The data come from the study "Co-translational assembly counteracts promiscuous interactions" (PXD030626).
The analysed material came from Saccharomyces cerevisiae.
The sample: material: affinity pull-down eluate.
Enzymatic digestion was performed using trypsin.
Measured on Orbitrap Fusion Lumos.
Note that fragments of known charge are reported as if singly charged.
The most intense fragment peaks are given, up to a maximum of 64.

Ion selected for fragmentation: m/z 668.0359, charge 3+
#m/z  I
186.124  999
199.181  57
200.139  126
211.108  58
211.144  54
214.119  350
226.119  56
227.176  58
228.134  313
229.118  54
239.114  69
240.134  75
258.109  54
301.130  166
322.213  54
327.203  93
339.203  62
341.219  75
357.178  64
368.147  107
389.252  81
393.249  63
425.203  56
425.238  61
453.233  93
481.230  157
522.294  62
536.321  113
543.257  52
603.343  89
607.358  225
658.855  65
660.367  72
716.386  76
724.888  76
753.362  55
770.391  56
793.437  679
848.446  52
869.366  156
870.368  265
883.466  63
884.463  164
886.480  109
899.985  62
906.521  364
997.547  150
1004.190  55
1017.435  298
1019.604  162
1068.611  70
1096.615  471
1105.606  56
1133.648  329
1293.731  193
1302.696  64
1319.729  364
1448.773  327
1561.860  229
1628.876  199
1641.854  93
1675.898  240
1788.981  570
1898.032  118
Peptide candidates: {"NVINLEWNLIWAFNKK": 0.99}
Modifications: none | Calculated mass: 2001.0836 Da | Precursor mass error: +1.1 ppm | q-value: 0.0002 | Species: Saccharomyces cerevisiae | Observed mass: 2001.086 Da
Peak labels:
m/z 186.124: a2
m/z 199.181: internal LI-CO
m/z 200.139: internal IN-CO
m/z 214.119: b2
m/z 227.176: internal LI
m/z 228.134: internal IN
m/z 301.130: internal WN
m/z 327.203: b3
m/z 341.219: internal INL
m/z 357.178: internal NLE
m/z 389.252: y3
m/z 536.321: y4
m/z 543.257: internal NLEW
m/z 607.358: y5
m/z 660.367: y10^2
m/z 724.888: y11^2
m/z 793.437: y6
m/z 886.480: y14-NH3^2
m/z 906.521: y7
m/z 1019.604: y8
m/z 1133.648: y9
m/z 1302.696: y10-NH3
m/z 1319.729: y10
m/z 1448.773: y11
m/z 1561.860: y12
m/z 1675.898: y13
m/z 1788.981: y14